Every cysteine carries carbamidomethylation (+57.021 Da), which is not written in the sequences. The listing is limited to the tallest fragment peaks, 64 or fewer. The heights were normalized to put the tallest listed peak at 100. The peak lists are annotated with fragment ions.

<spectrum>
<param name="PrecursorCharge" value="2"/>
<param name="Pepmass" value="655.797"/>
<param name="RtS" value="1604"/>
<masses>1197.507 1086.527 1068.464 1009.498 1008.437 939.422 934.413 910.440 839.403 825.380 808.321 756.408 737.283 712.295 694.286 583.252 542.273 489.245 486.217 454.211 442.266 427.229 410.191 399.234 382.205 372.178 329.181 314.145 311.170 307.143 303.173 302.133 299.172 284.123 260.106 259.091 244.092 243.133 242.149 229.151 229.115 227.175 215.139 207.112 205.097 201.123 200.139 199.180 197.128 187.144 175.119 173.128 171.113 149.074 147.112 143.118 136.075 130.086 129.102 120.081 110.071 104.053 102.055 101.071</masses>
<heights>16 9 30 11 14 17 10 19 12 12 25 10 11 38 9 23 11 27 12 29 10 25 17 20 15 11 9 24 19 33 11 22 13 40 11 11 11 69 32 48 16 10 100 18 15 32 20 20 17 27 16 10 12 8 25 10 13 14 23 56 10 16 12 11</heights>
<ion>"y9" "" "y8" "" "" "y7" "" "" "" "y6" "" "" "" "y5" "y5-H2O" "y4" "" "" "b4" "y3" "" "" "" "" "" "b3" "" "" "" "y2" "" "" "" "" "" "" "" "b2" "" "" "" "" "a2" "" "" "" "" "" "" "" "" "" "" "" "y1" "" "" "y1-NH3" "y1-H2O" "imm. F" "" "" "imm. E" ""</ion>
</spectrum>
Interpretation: IEENIEEFCK 99%
Modifications: only the fixed ones
Molecular formula: C56H87N13O21S
Intensity explained: 40%
Cleavages seen: 9 of 9
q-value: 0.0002
Measured neutral mass: 1309.579 Da
Order not fixed by the main ion series: none

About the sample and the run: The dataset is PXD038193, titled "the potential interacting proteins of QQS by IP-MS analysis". Material from Arabidopsis thaliana was analysed. Conditions of this sample: material: anthers; time: flower stage 12-15; genotype: QQS overexpression (35S:QQS-Flag); extract: anti-FLAG immunoprecipitation. Cleaved with trypsin. MS2 spectra: HCD, acquired on LTQ.